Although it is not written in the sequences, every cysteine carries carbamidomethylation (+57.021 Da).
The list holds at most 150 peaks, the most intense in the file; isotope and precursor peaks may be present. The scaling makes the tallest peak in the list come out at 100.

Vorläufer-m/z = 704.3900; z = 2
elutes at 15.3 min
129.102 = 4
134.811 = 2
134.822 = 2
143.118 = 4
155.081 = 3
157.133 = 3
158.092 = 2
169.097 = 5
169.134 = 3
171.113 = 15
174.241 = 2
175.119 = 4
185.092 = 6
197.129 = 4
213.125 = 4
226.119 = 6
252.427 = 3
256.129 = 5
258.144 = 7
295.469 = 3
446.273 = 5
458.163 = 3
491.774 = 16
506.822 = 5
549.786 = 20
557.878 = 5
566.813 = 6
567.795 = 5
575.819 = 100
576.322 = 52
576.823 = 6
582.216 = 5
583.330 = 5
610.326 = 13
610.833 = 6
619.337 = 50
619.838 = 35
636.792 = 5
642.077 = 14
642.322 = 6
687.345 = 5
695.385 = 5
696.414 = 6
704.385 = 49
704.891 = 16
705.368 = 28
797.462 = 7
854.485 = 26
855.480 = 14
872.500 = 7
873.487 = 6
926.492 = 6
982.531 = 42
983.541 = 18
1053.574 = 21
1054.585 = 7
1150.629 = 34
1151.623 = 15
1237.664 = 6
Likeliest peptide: VASPAGAGTLHALSR - 0.99
PTMs: none
Elemental formula: C60H102N20O19
Mass error: +1.7 ppm
Bonds covered: 10 of 14
Observed mass: 1406.765 Da
Residues the ladder does not order: V1-A2, G6-A7, A12-S14
Identified fragments:
| m/z | ion |
|---|---|
| 575.819 | y12^2+ |
| 576.322 | y12^2+ 13C |
| 619.337 | y13^2+ |
| 704.385 | p^2+ |
| 619.838 | y13^2+ 13C |
| 1150.629 | y12 |
| 854.485 | y8 |
| 1053.574 | y11 |
| 704.891 | p^2+ 13C |
| 491.774 | y10^2+ |
| 171.113 | b2 |
| 1151.623 | y12 13C |
| 610.326 | y13-H2O^2+ |
| 1054.585 | y11 13C |
| 797.462 | y7 |
| 258.144 | b3 |
| 1237.664 | y13 |
| 185.092 | SP internal |
| 696.414 | y6 |
| 610.833 | y13-H2O^2+ 13C |
| 226.119 | PAG internal |
| 576.823 | y12^2+ 13C2 |
| 566.813 | y12-H2O^2+ |
| 446.273 | y4 |
| 256.129 | ASP internal |
| 583.330 | y5 |
| 695.385 | p-H2O^2+ |
| 169.097 | PA internal |
| 143.118 | a2 |
| 175.119 | y1 |
| 158.092 | y1-NH3 |

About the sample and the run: Source organism: Homo sapiens. The sample: run type: fraction series; strain: HEK293; material: cells; fraction: 21. Digestion of the proteins employed trypsin. Ion dissociation was performed by HCD.